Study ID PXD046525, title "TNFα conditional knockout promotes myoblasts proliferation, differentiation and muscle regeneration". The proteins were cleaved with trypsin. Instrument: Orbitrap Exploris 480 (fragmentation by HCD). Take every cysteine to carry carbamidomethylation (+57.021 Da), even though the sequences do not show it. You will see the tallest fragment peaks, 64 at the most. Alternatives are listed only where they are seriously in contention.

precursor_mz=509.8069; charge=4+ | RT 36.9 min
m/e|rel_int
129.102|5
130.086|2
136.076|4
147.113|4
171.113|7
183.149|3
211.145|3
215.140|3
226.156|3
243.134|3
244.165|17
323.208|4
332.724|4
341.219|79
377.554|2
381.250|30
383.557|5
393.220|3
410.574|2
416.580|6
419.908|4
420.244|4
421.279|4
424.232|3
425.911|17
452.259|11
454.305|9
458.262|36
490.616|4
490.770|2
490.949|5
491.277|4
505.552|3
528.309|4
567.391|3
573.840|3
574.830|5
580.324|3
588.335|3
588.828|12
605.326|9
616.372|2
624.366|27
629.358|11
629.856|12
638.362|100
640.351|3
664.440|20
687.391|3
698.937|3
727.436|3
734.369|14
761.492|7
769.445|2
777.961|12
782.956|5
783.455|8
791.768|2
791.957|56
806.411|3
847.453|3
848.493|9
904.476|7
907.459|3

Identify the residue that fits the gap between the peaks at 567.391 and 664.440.
The gap comes to 97.049. The residue that fits is proline (P), residue mass 97.053.

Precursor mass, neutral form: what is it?
That works out to 2035.198 Da: (m/z − 1.00728) × 4.

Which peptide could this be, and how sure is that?
1. EERPKPSRPVVPPLIPPK: secure, 99%

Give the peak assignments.
b11^2 638.362
y3 341.219
b14^2 791.957
b12^3 458.262
y7^2 381.250
y6 664.440
b11^3 425.911
y2 244.165
b10^2 588.828
b11-18^2+i 629.856
b11-18^2 629.358
y4 454.305
b15^2 848.493
b14-18^2+i 783.455
y3^2 171.113
y7 761.492
y1-18 129.102
b14-18^2 782.956
b13^3+i 490.949
y3-18 323.208
b13^3 490.616
PPLI internal 421.279
y1 147.113
y6^2 332.724
b14^3 528.309
b7-18 806.411
y13^2 698.937
precursor-17^4 505.552
y2-18 226.156
y5 567.391
PL-28 internal 183.149
PL internal 211.145
b8^2 490.770
y1-17 130.086

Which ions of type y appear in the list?
y1, y2, y3, y4, y5, y6, y7 and y13.

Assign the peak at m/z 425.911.
mz=425.911; ion=b11^3; description=the first 11 residues (EERPKPSRPVV), charge 3+

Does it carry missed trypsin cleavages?
The peptide contains none.